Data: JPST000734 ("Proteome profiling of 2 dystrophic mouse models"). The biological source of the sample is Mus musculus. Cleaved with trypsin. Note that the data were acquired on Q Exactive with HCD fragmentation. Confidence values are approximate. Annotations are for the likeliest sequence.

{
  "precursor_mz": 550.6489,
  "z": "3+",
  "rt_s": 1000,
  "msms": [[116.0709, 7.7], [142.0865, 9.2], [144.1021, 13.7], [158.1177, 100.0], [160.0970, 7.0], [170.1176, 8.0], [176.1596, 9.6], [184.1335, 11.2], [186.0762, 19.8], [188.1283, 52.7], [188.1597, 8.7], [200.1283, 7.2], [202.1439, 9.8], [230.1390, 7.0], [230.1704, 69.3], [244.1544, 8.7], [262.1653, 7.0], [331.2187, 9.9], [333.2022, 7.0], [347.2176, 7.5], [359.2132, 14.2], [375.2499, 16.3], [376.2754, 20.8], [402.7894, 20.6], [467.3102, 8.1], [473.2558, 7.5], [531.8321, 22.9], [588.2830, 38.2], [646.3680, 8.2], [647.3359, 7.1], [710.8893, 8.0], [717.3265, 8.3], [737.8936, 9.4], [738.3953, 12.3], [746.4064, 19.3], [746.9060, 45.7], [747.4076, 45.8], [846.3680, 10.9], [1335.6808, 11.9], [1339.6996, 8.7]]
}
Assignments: [(376.2754, "y1 +K(tmt)"), (402.7894, "y3²⁺ +AK(tmt)"), (467.3102, "y4²⁺ +E"), (531.8321, "y5²⁺ +E"), (646.3680, "y7²⁺ +ND"), (359.2132, "b1 +(tmt)-E"), (473.2558, "b2 +N"), (588.2830, "b3 +D"), (717.3265, "b4 +E"), (846.3680, "b5 +E"), (331.2187, "a1"), (230.1704, "cleaved tag")]
ID: (tmt)-ENDEEAK(tmt)K(tmt)
Certainty: firm, 99%
Chemical formula: C62[13C]12H123N14[15N]3O24 | Matched intensity: 33% | Source protein: Protein O-glucosyltransferase 3 (Poglut3, G5E897) | Protein positions: 428-435 | Neutral mass: 1648.925 Da